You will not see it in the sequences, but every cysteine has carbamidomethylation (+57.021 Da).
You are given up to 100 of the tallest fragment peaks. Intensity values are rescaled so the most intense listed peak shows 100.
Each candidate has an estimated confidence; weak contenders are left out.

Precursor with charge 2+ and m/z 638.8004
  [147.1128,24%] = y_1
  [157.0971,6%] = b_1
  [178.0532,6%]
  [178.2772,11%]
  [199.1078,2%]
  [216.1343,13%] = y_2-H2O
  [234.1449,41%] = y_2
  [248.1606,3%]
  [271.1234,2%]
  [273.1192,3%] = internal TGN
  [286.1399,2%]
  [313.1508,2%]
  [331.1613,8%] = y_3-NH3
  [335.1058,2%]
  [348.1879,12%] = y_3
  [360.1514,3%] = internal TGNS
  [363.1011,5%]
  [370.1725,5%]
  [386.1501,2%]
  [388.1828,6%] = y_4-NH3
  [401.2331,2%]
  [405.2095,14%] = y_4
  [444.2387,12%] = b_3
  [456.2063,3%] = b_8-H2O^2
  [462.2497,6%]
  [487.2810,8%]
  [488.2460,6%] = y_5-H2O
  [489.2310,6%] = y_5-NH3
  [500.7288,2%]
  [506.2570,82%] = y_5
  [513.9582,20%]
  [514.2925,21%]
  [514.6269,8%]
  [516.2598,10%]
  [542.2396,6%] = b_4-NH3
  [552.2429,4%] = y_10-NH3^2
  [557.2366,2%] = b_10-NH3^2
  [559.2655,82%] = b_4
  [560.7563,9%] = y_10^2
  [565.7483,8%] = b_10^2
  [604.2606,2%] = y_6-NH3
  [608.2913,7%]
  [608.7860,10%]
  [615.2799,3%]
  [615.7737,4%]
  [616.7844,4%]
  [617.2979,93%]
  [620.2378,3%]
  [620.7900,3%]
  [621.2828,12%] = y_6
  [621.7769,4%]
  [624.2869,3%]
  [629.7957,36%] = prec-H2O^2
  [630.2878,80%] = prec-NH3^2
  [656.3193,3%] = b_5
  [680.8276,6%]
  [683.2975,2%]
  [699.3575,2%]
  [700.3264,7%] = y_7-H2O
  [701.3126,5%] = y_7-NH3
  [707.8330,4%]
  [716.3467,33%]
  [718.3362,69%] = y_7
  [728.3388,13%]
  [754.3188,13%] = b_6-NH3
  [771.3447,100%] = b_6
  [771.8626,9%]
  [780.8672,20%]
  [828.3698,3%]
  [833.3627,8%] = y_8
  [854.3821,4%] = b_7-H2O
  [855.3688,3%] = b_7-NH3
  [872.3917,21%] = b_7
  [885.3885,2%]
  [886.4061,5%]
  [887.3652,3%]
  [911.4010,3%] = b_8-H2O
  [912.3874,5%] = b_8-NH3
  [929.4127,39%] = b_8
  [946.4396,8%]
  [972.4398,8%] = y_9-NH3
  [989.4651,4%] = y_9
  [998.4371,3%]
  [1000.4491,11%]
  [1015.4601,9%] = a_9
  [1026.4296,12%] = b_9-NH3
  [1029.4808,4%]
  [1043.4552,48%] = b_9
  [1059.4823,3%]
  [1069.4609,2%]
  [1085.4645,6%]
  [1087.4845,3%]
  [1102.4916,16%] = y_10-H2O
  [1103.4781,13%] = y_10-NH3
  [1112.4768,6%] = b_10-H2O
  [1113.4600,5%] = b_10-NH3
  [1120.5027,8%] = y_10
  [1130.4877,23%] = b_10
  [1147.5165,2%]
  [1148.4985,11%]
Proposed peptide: [Carbamyl]-IMRDPDTGNSK
Probability correct: 0.90
Elemental formula: C50H85N17O20S; Monoisotopic mass: 1275.5877 Da; Precursor error: -1.2 ppm; Matched intensity: 69%; Backbone bonds with an ion: 10 of 10; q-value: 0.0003; Observed mass: 1275.586 Da

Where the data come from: Organisms in this study: Homo sapiens and Mus musculus. Sample details: genotype: JMJD5 catalytically dead mutant. Digestion protease: trypsin. Data were collected with HCD fragmentation on Orbitrap Fusion Lumos.